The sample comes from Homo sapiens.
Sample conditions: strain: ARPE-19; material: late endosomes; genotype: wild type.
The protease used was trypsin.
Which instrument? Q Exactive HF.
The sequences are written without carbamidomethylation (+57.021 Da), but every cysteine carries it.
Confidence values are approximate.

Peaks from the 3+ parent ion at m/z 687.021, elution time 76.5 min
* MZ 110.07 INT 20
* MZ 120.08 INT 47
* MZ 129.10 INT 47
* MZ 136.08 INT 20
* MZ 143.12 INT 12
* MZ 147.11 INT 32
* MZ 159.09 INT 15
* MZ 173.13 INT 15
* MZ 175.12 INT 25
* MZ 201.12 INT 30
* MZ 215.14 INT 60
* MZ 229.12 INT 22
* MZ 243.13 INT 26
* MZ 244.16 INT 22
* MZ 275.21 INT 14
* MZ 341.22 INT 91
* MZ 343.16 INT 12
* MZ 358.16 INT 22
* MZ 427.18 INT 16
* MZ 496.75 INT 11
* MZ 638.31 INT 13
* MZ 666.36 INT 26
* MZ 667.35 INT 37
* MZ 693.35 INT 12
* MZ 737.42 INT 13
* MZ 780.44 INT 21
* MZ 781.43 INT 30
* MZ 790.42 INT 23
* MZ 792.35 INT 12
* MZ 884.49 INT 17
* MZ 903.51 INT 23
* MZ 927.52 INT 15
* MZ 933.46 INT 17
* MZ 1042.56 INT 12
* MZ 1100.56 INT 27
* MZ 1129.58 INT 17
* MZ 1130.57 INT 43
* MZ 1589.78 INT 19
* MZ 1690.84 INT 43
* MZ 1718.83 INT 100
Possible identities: {"RRPQGEGPNPVAGSWEPPK": 0.90}
Mods: none | Formula: C90H139N29O27 | Theoretical neutral mass: 2058.0395 Da | Matched intensity: 36% | Bond coverage: 5 of 18 | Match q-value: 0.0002 | Protein: Tumor necrosis factor receptor superfamily member 3 (LTBR, P36941) | Protein positions: 264-282
Assigned peaks:
* MZ 110.07 INT 20 [?]
* MZ 120.08 INT 47 [?]
* MZ 129.10 INT 47 [y1-H2O]
* MZ 136.08 INT 20 [?]
* MZ 143.12 INT 12 [?]
* MZ 147.11 INT 32 [y1]
* MZ 159.09 INT 15 [immonium W]
* MZ 173.13 INT 15 [?]
* MZ 175.12 INT 25 [?]
* MZ 201.12 INT 30 [?]
* MZ 215.14 INT 60 [?]
* MZ 229.12 INT 22 [?]
* MZ 243.13 INT 26 [?]
* MZ 244.16 INT 22 [y2]
* MZ 275.21 INT 14 [?]
* MZ 341.22 INT 91 [y3]
* MZ 343.16 INT 12 [?]
* MZ 358.16 INT 22 [?]
* MZ 427.18 INT 16 [?]
* MZ 496.75 INT 11 [b9^2]
* MZ 638.31 INT 13 [?]
* MZ 666.36 INT 26 [?]
* MZ 667.35 INT 37 [?]
* MZ 693.35 INT 12 [b14-H2O^2]
* MZ 737.42 INT 13 [?]
* MZ 780.44 INT 21 [?]
* MZ 781.43 INT 30 [?]
* MZ 790.42 INT 23 [?]
* MZ 792.35 INT 12 [?]
* MZ 884.49 INT 17 [?]
* MZ 903.51 INT 23 [?]
* MZ 927.52 INT 15 [?]
* MZ 933.46 INT 17 [?]
* MZ 1042.56 INT 12 [?]
* MZ 1100.56 INT 27 [?]
* MZ 1129.58 INT 17 [?]
* MZ 1130.57 INT 43 [?]
* MZ 1589.78 INT 19 [b15]
* MZ 1690.84 INT 43 [a16]
* MZ 1718.83 INT 100 [b16]